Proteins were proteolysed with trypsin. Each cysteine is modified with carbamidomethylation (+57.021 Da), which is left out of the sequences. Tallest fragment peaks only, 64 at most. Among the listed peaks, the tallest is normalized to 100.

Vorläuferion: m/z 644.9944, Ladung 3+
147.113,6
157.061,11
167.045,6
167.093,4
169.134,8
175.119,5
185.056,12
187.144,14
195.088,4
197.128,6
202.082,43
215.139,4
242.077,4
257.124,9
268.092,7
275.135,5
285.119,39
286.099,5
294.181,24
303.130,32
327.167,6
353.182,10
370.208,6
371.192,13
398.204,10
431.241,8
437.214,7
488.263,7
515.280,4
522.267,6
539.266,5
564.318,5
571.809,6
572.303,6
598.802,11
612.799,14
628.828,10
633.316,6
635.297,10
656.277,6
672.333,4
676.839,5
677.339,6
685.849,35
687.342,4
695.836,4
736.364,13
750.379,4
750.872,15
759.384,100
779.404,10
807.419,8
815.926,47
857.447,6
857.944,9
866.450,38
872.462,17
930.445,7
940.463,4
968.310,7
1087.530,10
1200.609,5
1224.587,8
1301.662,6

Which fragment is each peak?
147.113	y1 +K
294.181	y2 +F
431.241	y3 +H
488.263	y4 +G
872.462	y8
571.809	y10^2+ +NR
628.828	y11^2+ +N
685.849	y12^2+ +N
759.384	y13^2+ +F
815.926	y14^2+ +L
866.450	y15^2+ +T
202.082	b2 +SN
303.130	b3 +T
676.839	y12-H2O^2+
677.339	y12-NH3^2+
750.379	y13-H2O^2+
750.872	y13-NH3^2+
807.419	y14-NH3^2+
857.447	y15-H2O^2+
857.944	y15-NH3^2+
185.056	b2-NH3
285.119	b3-H2O
398.204	b4-H2O
275.135	a3
167.093	internal-GH-CO
187.144	internal-TL-CO
195.088	internal-GH
197.128	internal-TL-H2O
215.139	internal-TL

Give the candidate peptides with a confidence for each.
{"SNTLFNNNRPSSLGHFK": "confident"}

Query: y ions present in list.
y1, y2, y3, y4, y8, y10, y11, y12, y13, y14 and y15.

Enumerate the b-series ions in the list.
b2 and b3.

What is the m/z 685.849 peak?
m/z 685.849, ion y12^2+, the last 12 residues (NNNRPSSLGHFK), charge 2+.